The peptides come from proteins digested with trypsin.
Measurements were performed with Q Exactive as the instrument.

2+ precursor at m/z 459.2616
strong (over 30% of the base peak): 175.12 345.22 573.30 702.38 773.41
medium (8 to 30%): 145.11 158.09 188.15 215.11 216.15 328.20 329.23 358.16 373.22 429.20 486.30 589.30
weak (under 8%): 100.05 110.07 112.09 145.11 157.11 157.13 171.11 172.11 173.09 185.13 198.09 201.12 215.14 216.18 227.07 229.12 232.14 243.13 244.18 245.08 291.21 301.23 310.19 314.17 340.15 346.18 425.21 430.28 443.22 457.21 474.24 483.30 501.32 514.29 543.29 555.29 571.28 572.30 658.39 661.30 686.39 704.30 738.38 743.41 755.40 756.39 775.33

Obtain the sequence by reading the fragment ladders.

The precursor at m/z 459.2616 with charge 2+ has a neutral mass of 916.509 Da.

In the y series, reading runs from the C-terminus and begins at water plus a proton (19.018):
y1 175.12: +156.10 = R
y2 232.14: +57.02 = G
y3 345.22: +113.08 = L/I
y5 589.30: +244.08 = a gap that may be D + E, or M(+15.99) + P (this step gives no order)
y6 702.38: +113.08 = L/I
Gap between the last y ion and the whole peptide (MH+): 215.14 = A with the terminal +144.10

b series, N-terminal end first, starting from the mass of a proton (1.007):
b1 216.15: +215.14 = A with the terminal +144.10
b2 329.23: +113.08 = L/I
b4 573.30: +244.07 = a gap that may be D + E, or M(+15.99) + P (this step gives no order)
b5 686.39: +113.09 = L/I
b6 743.41: +57.02 = G
Whole peptide (MH+, less water) minus the last b ion: 156.10 = R

Combined: [iTRAQ4plex]-AL[gap 244.07]LGR. These steps give only the mass of each gap. Read L as L or I.

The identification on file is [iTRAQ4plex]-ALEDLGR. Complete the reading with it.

244.07 = ED (calculated 244.070)
Peptide mass: 916.510 Da (calculated).

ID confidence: probable
Labelled peaks: 175.12: y1; 232.14: y2; 345.22: y3; 589.30: y5; 702.38: y6; 216.15: b1; 329.23: b2; 573.30: b4; 686.39: b5; 743.41: b6; 157.11: y1-H2O; 158.09: y1-NH3; 215.11: y2-NH3; 328.20: y3-NH3; 443.22: y4-NH3; 571.28: y5-H2O; 555.29: b4-H2O; 188.15: a1; 301.23: a2; 430.28: a3; 658.39: a5; 171.11: int. LG; 201.12: int. DL-CO; 215.14: int. LE-CO; 227.07: int. ED-H2O; 229.12: int. DL; 243.13: int. LE; 245.08: int. ED; 340.15: int. LED-H2O; 358.16: int. LED; 112.09: R-NH3 immonium; 145.11: cleaved tag